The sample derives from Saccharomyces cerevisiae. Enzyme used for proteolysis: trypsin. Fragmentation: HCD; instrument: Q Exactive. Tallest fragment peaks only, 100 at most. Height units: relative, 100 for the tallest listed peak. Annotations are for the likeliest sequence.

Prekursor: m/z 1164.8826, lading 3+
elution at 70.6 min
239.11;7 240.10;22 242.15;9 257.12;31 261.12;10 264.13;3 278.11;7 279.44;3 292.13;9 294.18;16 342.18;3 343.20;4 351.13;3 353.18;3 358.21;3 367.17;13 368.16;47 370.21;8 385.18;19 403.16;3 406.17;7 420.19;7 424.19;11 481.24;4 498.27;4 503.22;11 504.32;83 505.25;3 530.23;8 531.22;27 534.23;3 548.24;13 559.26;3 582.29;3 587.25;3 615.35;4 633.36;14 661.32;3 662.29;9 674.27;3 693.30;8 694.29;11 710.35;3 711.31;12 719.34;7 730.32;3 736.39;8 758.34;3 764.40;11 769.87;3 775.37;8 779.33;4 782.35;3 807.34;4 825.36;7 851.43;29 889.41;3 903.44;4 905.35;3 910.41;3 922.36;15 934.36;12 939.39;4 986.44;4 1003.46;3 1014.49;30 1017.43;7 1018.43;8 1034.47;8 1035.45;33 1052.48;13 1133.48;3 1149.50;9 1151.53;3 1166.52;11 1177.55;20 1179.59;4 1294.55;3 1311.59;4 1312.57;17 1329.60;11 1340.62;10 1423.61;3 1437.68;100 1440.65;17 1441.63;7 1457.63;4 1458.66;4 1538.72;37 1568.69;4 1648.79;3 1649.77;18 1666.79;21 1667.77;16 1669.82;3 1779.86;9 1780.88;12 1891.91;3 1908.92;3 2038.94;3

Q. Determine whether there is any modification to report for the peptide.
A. No, none to report.

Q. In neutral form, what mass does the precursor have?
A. Evaluating 3 × (m/z − 1.00728) gives 3491.626 Da.

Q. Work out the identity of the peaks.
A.
m/z 294.18: y2
m/z 504.32: y4
m/z 633.36: y5
m/z 764.40: y6
m/z 851.43: y7
m/z 1014.49: y8
m/z 1177.55: y9
m/z 1340.62: y10
m/z 1437.68: y11
m/z 719.34: y11++
m/z 1538.72: y12
m/z 769.87: y12++
m/z 1666.79: y13
m/z 1779.86: y14
m/z 257.12: b2
m/z 385.18: b3
m/z 548.24: b4
m/z 711.31: b5
m/z 825.36: b6
m/z 939.39: b7
m/z 1052.48: b8
m/z 1166.52: b9
m/z 1329.60: b10
m/z 1457.63: b11
m/z 615.35: y5-H2O
m/z 662.29: y10-NH3++
m/z 1648.79: y13-H2O
m/z 1649.77: y13-NH3
m/z 239.11: b2-H2O
m/z 240.10: b2-NH3
m/z 367.17: b3-H2O
m/z 368.16: b3-NH3
m/z 530.23: b4-H2O
m/z 531.22: b4-NH3
m/z 693.30: b5-H2O
m/z 694.29: b5-NH3
m/z 807.34: b6-H2O
m/z 922.36: b7-NH3
m/z 1034.47: b8-H2O
m/z 1035.45: b8-NH3
m/z 1149.50: b9-NH3
m/z 1311.59: b10-H2O
m/z 1312.57: b10-NH3
m/z 1568.69: b12-NH3
m/z 2038.94: b16-NH3
m/z 242.15: QL internal
m/z 261.12: PY internal
m/z 264.13: QY-CO internal
m/z 278.11: YN internal
m/z 292.13: QY internal
m/z 342.18: NNI internal
m/z 343.20: LQT internal
m/z 358.21: PIF internal
m/z 370.21: QQL internal
m/z 406.17: NYQ internal
m/z 420.19: QQY internal
m/z 424.19: PYY internal
m/z 498.27: QQQL internal
m/z 534.23: NYQQ internal
m/z 587.25: PYYY internal
m/z 1780.88: y14 isotope

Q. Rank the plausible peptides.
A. QQQYYNNINYQQQLQTPYYYSMEPIFK
Confidence in the match: secure

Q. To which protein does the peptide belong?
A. Protein SLF1 (SLF1, Q12034), residues 244 to 270.

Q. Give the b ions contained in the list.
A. b2, b3, b4, b5, b6, b7, b8, b9, b10 and b11.